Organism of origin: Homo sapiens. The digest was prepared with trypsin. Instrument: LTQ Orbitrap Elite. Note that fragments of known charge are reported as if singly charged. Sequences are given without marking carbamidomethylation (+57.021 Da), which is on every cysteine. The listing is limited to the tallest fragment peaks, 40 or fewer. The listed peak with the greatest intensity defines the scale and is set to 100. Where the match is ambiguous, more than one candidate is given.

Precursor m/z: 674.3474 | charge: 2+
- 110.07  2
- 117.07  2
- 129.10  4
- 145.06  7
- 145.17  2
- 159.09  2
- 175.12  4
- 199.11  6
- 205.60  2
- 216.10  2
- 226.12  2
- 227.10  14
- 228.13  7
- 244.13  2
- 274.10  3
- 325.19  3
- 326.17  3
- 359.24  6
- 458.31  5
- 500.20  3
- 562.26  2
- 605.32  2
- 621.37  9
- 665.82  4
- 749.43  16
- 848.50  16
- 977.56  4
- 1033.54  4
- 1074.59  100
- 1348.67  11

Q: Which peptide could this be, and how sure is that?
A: SGEPEVQYVALR
Match confidence: near certain
Lower-ranked matches: none close

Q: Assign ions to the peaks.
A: 175.12 -> y1+ | 359.24 -> y3+ | 458.31 -> y4+ | 621.37 -> y5+ | 749.43 -> y6+ | 848.50 -> y7+ | 1074.59 -> y9+ | 145.06 -> b2+ | 274.10 -> b3+ | 500.20 -> b5+ | 117.07 -> a2+ | 199.11 -> int. EP-CO | 227.10 -> int. EP | 228.13 -> int. VQ | 326.17 -> int. PEV